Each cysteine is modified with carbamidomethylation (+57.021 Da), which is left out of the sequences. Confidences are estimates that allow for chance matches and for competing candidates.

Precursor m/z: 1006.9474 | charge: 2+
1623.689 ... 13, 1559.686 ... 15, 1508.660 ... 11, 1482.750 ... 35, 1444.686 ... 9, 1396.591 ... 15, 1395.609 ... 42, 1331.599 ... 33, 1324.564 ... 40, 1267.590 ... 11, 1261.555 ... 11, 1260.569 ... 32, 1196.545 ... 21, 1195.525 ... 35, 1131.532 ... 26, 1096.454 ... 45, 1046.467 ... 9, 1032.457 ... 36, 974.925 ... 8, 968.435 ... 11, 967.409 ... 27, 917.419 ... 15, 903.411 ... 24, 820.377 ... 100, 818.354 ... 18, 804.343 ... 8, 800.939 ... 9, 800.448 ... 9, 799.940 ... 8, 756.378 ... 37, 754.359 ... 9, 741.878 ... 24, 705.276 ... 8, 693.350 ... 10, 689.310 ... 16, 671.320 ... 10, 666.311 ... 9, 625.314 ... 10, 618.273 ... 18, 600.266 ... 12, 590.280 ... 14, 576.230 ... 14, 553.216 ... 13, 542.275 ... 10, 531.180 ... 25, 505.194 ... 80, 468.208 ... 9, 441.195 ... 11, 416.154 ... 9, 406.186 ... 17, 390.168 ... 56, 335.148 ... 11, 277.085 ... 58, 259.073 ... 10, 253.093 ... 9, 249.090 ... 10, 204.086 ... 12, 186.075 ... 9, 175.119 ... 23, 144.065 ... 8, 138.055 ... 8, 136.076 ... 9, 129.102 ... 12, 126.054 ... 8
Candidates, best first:
- M[Oxidation]ELDLAEVEMPGLM[Dioxidation]ACR 0.50
- M[Oxidation]ELDLAEVEM[Dioxidation]PGLMACR 0.40
Source protein: Adenosylhomocysteinase (AXG93_4360s1170, A0A176W2L4) | Observed mass: 2011.880 Da
Identified fragments for the leading candidate:
175.119: y1
249.090: a2
259.073: b2-H2O
277.085: b2
335.148: y2
390.168: b3
406.186: y3
441.195: b4-CH4SO
505.194: b4
590.280: a5
600.266: b5-H2O
618.273: b5
625.314: b6-CH4SO
689.310: b6
754.359: b7-CH4SO
818.354: b7
917.419: b8
967.409: y8
1046.467: b9
1096.454: y9
1195.525: y10
1267.590: b12-CH4SO
1324.564: y11
1331.599: b12
1395.609: y12
1444.686: b13
1623.689: y14

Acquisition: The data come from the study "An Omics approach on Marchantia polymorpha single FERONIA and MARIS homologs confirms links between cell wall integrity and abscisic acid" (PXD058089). Organism: Marchantia polymorpha. Conditions of this sample: run type: fraction series; material: thallus with rhizoids; pooled conditions: Tak-1, Tak-2, Mpfer-1, Mpmri-1; extract: strong cation exchange fractionation; fraction: SCX fraction 5. Protein digestion was performed with trypsin. Acquired on Q Exactive Plus with HCD.